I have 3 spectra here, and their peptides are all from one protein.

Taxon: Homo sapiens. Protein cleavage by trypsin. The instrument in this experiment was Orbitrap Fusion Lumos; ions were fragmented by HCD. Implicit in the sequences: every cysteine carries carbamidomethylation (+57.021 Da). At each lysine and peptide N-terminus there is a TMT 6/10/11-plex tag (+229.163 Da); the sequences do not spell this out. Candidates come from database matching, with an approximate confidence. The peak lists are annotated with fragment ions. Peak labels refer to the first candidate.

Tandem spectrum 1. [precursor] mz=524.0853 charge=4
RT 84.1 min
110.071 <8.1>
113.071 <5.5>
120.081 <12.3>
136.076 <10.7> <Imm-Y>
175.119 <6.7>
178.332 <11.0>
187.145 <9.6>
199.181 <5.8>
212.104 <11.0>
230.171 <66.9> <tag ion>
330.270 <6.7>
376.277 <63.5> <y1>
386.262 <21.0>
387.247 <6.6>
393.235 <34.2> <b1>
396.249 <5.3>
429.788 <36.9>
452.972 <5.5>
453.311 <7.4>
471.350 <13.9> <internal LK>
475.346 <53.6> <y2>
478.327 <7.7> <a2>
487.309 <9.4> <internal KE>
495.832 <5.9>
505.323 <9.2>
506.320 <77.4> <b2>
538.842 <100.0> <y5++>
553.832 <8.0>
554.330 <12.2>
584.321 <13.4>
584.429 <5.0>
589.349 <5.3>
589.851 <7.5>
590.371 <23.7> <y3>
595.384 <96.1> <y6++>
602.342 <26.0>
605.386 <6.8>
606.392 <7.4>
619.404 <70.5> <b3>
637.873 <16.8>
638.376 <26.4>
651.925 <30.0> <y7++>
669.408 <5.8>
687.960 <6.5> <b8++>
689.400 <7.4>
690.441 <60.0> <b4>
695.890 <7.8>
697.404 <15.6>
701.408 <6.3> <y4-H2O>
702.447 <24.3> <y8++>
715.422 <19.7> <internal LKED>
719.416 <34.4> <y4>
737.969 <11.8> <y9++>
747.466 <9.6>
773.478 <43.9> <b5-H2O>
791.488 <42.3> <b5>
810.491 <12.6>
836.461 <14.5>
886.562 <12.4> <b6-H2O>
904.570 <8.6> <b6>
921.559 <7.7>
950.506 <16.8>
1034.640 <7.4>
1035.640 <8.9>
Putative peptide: YILATLLKEDVK (prob. 99%)

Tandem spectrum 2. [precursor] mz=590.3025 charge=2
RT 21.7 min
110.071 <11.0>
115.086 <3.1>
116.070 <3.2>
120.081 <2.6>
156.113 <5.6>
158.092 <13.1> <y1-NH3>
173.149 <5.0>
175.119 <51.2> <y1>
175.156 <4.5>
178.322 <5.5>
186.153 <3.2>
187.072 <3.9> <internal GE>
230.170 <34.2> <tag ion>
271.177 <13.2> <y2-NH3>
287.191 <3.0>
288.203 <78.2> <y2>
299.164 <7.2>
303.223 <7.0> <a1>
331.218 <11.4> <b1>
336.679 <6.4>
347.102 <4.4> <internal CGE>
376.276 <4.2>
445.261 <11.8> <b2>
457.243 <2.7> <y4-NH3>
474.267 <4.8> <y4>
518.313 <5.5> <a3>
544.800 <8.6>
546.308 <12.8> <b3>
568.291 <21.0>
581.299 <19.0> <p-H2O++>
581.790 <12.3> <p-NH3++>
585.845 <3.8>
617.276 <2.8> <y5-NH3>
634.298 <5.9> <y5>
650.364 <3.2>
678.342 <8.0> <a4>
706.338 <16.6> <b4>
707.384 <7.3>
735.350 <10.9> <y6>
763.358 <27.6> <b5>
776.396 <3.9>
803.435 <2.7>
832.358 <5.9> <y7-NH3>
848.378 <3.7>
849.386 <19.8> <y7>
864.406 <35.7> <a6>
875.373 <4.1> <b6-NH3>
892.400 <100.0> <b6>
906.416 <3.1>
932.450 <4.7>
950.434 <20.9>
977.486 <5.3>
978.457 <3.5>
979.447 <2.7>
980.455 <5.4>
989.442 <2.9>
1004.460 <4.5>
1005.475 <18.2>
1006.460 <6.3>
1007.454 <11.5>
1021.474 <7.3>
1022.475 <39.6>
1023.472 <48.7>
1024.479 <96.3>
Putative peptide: TNTCGELR (prob. 99%)

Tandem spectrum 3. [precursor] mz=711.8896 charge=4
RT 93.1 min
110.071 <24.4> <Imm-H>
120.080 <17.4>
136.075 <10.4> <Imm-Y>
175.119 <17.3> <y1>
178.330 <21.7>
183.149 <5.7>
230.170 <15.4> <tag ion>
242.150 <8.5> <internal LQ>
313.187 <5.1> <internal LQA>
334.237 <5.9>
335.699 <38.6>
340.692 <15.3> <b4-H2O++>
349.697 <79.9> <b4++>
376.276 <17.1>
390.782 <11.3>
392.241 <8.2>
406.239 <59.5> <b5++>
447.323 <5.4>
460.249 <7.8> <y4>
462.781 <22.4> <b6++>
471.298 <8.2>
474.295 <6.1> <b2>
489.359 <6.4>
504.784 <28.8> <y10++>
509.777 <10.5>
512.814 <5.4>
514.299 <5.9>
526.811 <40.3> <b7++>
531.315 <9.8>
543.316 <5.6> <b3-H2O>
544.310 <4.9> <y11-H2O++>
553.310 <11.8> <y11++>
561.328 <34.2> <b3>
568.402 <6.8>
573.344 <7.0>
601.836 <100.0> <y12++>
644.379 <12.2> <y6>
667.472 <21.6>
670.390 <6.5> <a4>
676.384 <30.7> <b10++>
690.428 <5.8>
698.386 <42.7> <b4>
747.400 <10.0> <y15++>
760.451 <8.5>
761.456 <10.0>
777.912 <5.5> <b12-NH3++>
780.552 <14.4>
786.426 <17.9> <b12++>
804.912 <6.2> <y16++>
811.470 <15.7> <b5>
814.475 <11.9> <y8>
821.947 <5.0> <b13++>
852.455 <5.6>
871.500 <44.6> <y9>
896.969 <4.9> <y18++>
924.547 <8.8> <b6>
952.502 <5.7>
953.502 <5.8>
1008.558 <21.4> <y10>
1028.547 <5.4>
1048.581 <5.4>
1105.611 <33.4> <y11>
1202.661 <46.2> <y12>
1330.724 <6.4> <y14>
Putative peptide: MLSHLLQALDYGAPPHGGIALGLDR (prob. 99%)

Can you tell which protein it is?
Aspartate--tRNA ligase, mitochondrial (DARS2, Q6PI48).

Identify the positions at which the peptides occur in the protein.
TNTCGELR (51-58), YILATLLKEDVK (551-562), MLSHLLQALDYGAPPHGGIALGLDR (563-587).

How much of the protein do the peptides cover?
7% of the protein: 45 of 645 residues.